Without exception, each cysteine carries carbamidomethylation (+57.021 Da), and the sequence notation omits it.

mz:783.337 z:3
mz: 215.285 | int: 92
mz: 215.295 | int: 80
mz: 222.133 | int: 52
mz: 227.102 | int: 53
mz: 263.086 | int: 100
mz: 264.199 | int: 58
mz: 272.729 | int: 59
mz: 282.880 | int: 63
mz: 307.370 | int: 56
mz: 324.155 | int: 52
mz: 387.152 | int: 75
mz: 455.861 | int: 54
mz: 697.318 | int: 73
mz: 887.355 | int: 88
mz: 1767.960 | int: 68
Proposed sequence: IEEEEQEPEPPEPFEYIDE
Reliability: 60%
Ions assigned:
mz: 215.285 | int: 92 | id: ?
mz: 215.295 | int: 80 | id: ?
mz: 222.133 | int: 52 | id: ?
mz: 227.102 | int: 53 | id: ?
mz: 263.086 | int: 100 | id: y2
mz: 264.199 | int: 58 | id: ?
mz: 272.729 | int: 59 | id: ?
mz: 282.880 | int: 63 | id: ?
mz: 307.370 | int: 56 | id: ?
mz: 324.155 | int: 52 | id: ?
mz: 387.152 | int: 75 | id: ?
mz: 455.861 | int: 54 | id: ?
mz: 697.318 | int: 73 | id: ?
mz: 887.355 | int: 88 | id: b7
mz: 1767.960 | int: 68 | id: ?

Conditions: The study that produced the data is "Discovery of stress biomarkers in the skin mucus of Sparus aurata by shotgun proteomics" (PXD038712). The origin of the sample is Sparus aurata. Recorded for this sample: material: skin mucus; treatment: hypoxia. Peptides were generated by digestion with trypsin. MS used: Q Exactive.